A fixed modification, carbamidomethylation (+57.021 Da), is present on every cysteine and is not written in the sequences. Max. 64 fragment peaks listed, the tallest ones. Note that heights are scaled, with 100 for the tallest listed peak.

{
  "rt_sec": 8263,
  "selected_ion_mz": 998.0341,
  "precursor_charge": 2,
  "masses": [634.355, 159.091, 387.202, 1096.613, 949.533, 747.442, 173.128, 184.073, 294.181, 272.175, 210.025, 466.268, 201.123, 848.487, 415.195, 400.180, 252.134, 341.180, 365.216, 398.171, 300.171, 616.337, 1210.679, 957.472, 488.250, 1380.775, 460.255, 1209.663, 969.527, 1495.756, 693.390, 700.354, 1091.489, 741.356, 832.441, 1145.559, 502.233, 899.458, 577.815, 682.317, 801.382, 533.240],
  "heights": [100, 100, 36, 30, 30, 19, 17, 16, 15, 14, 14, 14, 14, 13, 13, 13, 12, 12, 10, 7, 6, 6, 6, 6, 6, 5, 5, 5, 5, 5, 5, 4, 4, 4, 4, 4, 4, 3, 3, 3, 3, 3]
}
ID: SLWLDGNLFTTLPATAFK 99%
Monoisotopic mass: 1994.0513 Da
Precursor mass error: +1.2 ppm
Intensity explained: 80%
Protein match: Insulin-like growth factor-binding protein complex acid labile subunit (LOC106601095, A0A1S3R9S0)
Position in protein: 72-89
Order taken from the database: S1-L2, D5-L8, P13-A14, F17-K18
Assignments: 634.355 is y6+, 159.091 is immonium W, 387.202 is b3+, 1096.613 is y10+, 949.533 is y9+, 747.442 is y7+, 173.128 is a2+, 294.181 is y2+, 272.175 is int LW-CO, 466.268 is y4+, 201.123 is b2+, 848.487 is y8+, 415.195 is int WLD, 400.180 is int LDGN, 341.180 is int PATA, 365.216 is y3+, 300.171 is int LW, 616.337 is y6-H2O+, 488.250 is int PATAF, 1495.756 is y14+, 899.458 is b8+

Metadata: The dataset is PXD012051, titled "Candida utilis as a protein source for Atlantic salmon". Sample from Salmo salar. Peptides were produced with trypsin as the protease. Which instrument? Q Exactive.